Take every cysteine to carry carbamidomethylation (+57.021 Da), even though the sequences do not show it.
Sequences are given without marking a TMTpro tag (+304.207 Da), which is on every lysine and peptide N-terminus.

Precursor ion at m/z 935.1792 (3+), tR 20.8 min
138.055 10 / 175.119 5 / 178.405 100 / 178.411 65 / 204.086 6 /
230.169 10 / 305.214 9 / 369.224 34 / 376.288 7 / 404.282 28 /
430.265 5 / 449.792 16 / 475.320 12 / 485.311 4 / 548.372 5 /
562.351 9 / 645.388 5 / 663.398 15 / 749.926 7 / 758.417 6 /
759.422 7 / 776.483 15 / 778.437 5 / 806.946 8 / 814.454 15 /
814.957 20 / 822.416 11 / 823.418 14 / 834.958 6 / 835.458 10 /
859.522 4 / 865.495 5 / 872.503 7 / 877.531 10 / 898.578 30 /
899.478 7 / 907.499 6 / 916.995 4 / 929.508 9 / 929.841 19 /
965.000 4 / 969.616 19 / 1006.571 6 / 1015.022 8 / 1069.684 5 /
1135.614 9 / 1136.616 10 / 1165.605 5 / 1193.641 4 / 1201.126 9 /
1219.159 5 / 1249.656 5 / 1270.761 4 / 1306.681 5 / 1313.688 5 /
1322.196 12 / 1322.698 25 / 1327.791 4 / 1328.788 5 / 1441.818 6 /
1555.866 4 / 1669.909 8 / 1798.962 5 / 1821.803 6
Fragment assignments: y(1) at 175.119; y(3) at 369.224; y(5) at 898.578; y(5)++ at 449.792; y(6) at 969.616; y(6)++ at 485.311; y(17)++ at 834.958; y(18)++ at 899.478; b(1) at 404.282; b(2) at 475.320; b(3) at 562.351; b(4) at 663.398; b(5) at 776.483; b(6) at 877.531; b(7) at 1006.571; b(8) at 1135.614; b(10) at 1249.656; b(11) at 1306.681; b(4)-H2O at 645.388; b(6)-H2O at 859.522; a(1) at 376.288; parent-NH3+++ at 929.508; tag ion at 305.214; y(17)++ iso1 at 835.458; parent-NH3+++ iso1 at 929.841; b(8) iso1 at 1136.616
Assignment: VASTLTEEGGGGGGGGGSVAPKPPR
Assignment confidence: 0.99
Alternatives: none
Modifications: only the fixed ones | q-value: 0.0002 | Source protein: Zinc finger protein 384 (ZNF384, Q8TF68) | Position in protein: 168-192 | Order not shown by the fragments: G12-V19, P21-K22

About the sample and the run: Material from Homo sapiens was analysed. The study tests whether degrading MDM2 (KTX-049, KT-253) activates p53 more potently than inhibiting it (DS-3032) in Merkel cell carcinoma. In this dataset, virus-positive MCC cell lines MKL-1 and WaGa were treated in triplicate with DMSO, KTX-049 or DS-3032 for 1 or 24 h. Their proteomes were profiled by TMT multiplexing, with each run being one fraction of a cell-line plex. Peptides were generated by digestion with trypsin. Mass spectrometer Orbitrap Fusion Lumos, fragmentation HCD.